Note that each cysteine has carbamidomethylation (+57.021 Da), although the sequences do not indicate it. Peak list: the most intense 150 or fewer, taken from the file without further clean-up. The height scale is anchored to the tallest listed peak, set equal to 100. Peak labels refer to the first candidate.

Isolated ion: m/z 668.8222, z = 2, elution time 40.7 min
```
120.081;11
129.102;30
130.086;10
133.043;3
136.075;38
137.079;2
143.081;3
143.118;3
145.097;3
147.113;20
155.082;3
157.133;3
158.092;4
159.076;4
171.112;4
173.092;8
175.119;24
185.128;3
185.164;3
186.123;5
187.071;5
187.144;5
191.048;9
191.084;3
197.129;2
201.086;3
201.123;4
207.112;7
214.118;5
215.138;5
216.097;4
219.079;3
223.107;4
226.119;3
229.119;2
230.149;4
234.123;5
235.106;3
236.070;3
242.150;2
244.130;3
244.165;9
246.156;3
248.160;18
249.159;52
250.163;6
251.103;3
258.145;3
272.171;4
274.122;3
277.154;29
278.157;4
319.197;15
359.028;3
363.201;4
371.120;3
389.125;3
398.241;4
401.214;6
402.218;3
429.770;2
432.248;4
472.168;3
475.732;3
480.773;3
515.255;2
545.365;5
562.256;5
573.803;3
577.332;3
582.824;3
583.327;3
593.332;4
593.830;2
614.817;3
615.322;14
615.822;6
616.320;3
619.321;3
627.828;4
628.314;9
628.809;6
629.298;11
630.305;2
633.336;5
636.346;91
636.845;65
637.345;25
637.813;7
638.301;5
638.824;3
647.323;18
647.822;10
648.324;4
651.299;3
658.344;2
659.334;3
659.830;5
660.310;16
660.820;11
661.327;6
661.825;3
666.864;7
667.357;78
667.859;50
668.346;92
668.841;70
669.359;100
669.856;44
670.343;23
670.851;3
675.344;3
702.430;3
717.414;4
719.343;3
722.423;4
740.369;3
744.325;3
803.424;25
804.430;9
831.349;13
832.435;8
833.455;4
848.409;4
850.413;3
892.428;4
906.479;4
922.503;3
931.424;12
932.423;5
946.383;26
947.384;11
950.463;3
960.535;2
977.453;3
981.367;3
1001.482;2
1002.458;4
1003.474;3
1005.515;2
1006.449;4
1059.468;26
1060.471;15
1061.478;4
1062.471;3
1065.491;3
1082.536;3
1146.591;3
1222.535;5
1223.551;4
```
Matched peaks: y1 147.113 | y2 248.160 | y3 319.197 | y5 545.365 | y7 717.414 | y8 832.435 | y9 960.535 | y9++ 480.773 | y11 1146.591 | y11++ 573.803 | b1 191.048 | y1-H2O 129.102 | y1-NH3 130.086 | y2-H2O 230.149 | parent-NH3++ 660.310
Sequences that fit:
1) (carb)-M(ox)ADKDGDLIATK, 40%

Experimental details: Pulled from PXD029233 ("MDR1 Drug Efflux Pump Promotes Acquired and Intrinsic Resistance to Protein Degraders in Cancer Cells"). The sample derives from Homo sapiens. The peptides result from digestion with trypsin. The data were collected using HCD fragmentation.